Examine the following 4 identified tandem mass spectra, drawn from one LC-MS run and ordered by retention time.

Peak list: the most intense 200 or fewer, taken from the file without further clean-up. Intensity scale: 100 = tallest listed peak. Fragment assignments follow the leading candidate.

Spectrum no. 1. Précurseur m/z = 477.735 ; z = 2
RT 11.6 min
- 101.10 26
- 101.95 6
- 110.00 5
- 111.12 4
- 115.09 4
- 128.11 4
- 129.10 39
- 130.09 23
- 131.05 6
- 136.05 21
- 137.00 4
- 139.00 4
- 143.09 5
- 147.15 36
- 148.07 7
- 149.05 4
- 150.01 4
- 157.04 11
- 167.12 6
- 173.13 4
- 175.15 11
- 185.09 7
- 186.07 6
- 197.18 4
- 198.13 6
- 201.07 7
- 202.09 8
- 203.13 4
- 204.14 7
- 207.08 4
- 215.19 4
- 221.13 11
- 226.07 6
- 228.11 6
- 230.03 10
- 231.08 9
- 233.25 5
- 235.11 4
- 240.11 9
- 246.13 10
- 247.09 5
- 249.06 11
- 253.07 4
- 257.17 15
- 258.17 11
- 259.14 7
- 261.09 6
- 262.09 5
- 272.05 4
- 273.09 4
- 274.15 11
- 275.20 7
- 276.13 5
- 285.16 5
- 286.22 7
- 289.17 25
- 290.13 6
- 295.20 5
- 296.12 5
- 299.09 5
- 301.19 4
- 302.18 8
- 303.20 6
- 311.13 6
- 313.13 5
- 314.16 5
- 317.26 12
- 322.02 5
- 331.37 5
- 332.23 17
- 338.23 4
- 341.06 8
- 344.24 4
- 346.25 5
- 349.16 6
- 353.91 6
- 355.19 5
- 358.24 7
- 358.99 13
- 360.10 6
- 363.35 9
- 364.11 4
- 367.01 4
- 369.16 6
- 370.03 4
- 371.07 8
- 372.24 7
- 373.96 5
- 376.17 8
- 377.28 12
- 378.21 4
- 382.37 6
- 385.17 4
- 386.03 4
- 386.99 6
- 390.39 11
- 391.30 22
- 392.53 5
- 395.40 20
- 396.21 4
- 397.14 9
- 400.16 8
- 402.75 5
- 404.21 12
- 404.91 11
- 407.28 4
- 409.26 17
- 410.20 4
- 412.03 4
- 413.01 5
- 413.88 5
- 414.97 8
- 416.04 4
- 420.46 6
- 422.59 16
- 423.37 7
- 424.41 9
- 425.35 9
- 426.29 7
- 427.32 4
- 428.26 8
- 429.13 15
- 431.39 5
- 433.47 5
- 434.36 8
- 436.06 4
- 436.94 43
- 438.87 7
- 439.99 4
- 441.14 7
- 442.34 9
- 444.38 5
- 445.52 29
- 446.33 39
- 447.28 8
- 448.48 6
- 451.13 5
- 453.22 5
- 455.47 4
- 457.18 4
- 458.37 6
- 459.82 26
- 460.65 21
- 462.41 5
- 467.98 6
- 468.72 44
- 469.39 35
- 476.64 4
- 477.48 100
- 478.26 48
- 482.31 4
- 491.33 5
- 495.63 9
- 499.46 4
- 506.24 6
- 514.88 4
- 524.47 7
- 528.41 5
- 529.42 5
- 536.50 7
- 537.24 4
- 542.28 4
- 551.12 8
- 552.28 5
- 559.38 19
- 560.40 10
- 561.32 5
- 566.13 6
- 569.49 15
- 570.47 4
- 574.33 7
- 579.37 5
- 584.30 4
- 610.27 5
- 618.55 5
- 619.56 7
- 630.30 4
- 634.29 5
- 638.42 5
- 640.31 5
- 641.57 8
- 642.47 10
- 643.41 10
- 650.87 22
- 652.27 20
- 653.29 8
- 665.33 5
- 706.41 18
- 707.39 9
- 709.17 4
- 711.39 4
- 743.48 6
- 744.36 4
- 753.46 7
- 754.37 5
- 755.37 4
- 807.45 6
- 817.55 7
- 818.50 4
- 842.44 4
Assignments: 468.72 prec-H2O 2+, 129.10 y1-H2O, 446.33 y4, 147.15 y1, 559.38 y5, 706.41 y6, 317.26 y3, 221.13 a2, 249.06 b2, 246.13 y2, 707.39 y6 M+1, 447.28 y4 M+1, 807.45 y7
Match: M[+15.9949]TM[+15.9949]IEAVK (prob. 99%)
Formula: C39H71N9O14S2

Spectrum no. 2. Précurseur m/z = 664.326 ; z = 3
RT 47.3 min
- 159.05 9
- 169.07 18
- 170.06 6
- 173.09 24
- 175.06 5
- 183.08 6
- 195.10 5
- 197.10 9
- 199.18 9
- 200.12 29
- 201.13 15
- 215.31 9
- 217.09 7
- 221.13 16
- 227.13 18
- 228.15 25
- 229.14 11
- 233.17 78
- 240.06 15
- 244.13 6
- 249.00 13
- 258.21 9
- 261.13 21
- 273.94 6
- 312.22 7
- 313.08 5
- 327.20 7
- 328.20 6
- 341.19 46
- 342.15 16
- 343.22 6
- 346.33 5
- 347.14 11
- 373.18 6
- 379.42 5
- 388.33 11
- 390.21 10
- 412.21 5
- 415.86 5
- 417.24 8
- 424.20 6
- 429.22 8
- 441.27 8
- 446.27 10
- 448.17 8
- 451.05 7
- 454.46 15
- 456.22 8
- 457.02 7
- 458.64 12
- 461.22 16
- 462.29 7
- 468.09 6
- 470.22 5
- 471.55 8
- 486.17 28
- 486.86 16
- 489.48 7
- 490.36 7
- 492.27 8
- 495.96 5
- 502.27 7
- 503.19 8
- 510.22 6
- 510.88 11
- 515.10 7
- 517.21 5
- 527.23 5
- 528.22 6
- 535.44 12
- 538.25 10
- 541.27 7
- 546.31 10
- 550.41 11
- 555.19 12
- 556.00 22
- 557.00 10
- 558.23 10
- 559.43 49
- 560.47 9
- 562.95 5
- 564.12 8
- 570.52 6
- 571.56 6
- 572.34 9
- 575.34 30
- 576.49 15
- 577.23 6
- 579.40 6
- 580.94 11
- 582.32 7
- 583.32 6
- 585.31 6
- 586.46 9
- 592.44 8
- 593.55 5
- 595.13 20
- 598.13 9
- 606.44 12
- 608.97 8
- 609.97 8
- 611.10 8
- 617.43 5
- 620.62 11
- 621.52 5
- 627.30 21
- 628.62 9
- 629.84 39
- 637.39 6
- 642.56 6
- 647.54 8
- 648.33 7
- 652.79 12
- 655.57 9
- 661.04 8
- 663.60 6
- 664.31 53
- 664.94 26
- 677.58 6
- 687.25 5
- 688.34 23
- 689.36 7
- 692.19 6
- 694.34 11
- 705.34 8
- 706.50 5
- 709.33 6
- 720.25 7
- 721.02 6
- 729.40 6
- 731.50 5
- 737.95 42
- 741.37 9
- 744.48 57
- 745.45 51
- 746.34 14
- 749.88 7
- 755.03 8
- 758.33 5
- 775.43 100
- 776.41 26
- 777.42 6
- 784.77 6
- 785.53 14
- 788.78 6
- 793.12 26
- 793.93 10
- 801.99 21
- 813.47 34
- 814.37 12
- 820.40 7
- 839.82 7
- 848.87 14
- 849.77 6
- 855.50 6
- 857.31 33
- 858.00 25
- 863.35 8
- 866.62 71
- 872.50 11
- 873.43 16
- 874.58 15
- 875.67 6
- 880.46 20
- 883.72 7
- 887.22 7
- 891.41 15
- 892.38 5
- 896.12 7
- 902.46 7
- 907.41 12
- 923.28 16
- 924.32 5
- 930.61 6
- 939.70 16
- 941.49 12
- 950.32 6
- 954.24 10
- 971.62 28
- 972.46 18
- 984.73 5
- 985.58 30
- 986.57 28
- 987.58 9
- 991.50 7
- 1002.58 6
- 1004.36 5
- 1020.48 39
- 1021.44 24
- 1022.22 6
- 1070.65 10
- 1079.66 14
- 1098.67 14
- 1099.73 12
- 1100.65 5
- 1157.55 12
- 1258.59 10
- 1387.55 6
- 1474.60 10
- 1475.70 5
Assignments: 775.43 y8, 559.43 b9 2+, 1020.48 b8, 575.34 y6, 971.62 y10, 776.41 y8 M+1, 173.09 a2, 1021.44 b8 M+1, 688.34 y7, 972.46 y10 M+1, 873.43 b7-H2O, 939.70 y17 2+, 923.28 b17 2+, 461.22 y5, 576.49 y6 M+1, 891.41 b7, 510.88 b8 2+, 347.14 y3, 446.27 b7 2+, 159.05 imm. W, 258.21 y2-H2O, 608.97 b10 2+, 705.34 b6, 689.36 y7 M+1, 892.38 b7 M+1
Match: LSYFHGWEPVSINGGAEK (prob. 99%)
Formula: C92H131N23O27

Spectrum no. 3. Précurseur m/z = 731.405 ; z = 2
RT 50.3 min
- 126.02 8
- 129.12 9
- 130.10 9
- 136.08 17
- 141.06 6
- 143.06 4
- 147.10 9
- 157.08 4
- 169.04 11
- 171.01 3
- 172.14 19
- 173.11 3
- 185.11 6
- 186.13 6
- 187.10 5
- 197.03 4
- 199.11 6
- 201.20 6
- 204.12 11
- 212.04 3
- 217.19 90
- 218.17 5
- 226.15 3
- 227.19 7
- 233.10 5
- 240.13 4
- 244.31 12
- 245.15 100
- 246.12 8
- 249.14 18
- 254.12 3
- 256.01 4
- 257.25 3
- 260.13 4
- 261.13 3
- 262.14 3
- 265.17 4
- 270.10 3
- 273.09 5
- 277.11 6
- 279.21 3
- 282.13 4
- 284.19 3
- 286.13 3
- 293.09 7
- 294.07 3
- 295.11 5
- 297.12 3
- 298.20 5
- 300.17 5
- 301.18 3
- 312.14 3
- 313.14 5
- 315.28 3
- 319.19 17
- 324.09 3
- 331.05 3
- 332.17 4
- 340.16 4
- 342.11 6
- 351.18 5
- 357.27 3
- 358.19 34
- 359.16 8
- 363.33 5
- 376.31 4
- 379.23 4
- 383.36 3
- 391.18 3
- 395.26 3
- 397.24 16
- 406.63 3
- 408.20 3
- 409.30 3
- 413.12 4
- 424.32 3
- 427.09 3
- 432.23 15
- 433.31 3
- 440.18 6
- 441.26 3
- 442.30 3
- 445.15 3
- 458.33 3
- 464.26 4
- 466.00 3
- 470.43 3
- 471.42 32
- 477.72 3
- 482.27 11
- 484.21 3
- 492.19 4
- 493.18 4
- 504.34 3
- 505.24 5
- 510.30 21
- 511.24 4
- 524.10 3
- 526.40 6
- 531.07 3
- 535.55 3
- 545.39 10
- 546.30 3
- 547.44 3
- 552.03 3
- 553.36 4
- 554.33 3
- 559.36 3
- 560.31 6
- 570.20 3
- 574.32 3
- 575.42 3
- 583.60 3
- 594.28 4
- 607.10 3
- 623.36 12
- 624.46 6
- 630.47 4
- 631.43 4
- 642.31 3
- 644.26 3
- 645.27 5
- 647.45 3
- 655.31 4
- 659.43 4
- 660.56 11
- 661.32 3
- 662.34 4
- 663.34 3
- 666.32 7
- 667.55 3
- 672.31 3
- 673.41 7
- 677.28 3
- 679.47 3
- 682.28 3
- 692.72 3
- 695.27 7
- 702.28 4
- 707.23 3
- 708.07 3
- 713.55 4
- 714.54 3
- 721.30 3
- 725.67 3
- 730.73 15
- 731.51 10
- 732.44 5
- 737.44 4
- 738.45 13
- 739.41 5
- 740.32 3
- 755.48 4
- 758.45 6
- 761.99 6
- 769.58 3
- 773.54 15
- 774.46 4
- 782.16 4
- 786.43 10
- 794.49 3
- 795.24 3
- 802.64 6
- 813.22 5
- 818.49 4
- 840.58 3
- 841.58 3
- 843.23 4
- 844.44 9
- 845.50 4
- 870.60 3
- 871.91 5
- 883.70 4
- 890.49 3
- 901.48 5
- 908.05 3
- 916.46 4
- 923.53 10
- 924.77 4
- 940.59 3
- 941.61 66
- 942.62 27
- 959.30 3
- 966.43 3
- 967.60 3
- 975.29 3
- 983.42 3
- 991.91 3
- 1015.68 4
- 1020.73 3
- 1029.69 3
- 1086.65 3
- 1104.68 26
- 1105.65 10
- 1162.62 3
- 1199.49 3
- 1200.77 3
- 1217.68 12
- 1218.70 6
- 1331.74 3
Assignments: 245.15 b2, 217.19 a2, 941.61 y9, 358.19 b3, 471.42 y9 2+, 942.62 y9 M+1, 1104.68 y10, 136.08 imm. Y, 319.19 y3, 773.54 y7, 432.23 y4, 1217.68 y11, 660.56 y6, 204.12 y2, 923.53 y9-H2O, 545.39 y5, 1105.65 y10 M+1, 844.44 y8, 129.12 y1-H2O, 147.10 y1, 359.16 b3 M+1, 227.19 b2-H2O, 1218.70 y11 M+1, 755.48 y7-H2O, 845.50 y8 M+1, 433.31 y4 M+1, 546.30 y5 M+1, 1086.65 y10-H2O
Match: MIIYPAIDIIDGK (prob. 99%)
Formula: C68H112N14O19S

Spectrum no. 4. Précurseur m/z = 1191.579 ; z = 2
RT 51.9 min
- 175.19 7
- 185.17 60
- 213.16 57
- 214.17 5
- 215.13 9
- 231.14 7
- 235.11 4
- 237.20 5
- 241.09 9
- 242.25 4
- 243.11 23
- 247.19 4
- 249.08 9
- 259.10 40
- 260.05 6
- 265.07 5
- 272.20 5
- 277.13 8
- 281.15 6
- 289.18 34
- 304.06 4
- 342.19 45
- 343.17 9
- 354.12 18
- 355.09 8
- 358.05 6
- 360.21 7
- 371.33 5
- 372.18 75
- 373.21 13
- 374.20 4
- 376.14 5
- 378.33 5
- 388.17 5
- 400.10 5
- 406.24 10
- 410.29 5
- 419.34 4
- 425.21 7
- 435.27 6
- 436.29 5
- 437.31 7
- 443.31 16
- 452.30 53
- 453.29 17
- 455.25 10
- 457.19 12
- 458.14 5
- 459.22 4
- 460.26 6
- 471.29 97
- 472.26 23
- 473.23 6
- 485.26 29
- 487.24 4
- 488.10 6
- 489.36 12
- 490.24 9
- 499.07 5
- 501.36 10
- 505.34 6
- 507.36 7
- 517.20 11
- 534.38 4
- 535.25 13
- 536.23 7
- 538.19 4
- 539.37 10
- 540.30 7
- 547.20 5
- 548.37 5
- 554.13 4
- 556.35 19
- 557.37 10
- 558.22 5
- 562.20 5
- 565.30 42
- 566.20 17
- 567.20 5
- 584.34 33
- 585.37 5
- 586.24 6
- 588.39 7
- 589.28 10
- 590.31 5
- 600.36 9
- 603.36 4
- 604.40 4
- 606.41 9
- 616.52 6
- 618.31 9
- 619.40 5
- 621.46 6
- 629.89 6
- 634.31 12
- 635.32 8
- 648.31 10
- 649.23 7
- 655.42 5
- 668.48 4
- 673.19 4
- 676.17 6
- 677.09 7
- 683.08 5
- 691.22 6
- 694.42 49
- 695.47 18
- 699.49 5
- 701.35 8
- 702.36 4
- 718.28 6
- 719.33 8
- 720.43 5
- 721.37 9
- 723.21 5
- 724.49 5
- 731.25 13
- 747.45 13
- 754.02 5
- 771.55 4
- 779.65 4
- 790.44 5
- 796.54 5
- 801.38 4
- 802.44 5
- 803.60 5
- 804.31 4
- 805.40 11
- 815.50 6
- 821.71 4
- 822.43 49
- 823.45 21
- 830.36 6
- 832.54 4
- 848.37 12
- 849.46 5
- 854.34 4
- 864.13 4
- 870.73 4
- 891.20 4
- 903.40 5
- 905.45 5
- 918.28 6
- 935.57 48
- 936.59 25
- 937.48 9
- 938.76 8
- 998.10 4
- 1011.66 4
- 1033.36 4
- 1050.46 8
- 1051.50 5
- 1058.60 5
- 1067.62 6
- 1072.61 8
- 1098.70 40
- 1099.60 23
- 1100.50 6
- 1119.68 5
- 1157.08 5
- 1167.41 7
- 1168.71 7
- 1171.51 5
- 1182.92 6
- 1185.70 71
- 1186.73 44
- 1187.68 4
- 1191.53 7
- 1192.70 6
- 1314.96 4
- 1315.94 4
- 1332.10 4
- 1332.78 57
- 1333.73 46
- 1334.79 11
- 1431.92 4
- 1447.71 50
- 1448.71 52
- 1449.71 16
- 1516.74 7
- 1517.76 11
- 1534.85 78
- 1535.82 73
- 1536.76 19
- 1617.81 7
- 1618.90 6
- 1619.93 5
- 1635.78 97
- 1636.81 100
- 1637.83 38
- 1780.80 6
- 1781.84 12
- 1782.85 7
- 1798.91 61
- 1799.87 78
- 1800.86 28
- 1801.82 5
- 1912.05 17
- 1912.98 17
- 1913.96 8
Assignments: 1636.81 y13 M+1, 471.29 b4, 1635.78 y13, 1799.87 b15-H2O, 1534.85 y12, 1535.82 y12 M+1, 1185.70 y9, 1798.91 y14, 185.17 a2, 1332.78 y10, 213.16 b2, 452.30 y3, 1448.71 y11 M+1, 1447.71 y11, 822.43 y6, 694.42 y5, 935.57 y7 or b8, 1333.73 y10 M+1, 342.19 b3, 1186.73 y9 M+1, 565.30 y4, 1098.70 y8, 289.18 y2, 584.34 b5, 472.26 b4 M+1, 1099.60 y8 M+1, 823.45 y6 M+1, 556.35 a5, 695.47 y5 M+1, 566.20 y4 M+1, 1912.05 y15, 443.31 a4, 747.45 b6, 848.37 b7, 1781.84 y14-NH3, 1517.76 y12-NH3, 805.40 y6-NH3, 1050.46 b9, 1782.85 y14-NH3 M+1, 1516.74 y12-H2O, 1617.81 y13-H2O, 175.19 y1, 1618.90 y13-H2O M+1, 435.27 y3-NH3, 272.20 y2-NH3, 585.37 b5 M+1, 1051.50 b9 M+1, 849.46 b7 M+1
Match: VIEELYTSDFSYLQELYNR (prob. 99%)
Formula: C109H160N24O36

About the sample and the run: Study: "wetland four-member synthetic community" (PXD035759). The sample: organism: Ruminiclostridium cellulolyticum + Desulfovibrio vulgaris + Methanospirillum hungatei + Methanosaeta concilii; strain: H10 + Hildenborough + JF-1 + GP6; material: cells (quad-culture cell pellet); medium: modified VM medium with 10 g/L cellulose. The digestion used trypsin. Instrument: LTQ Orbitrap Elite, HCD. MS2 resolution: low (0.5 m/z tolerance).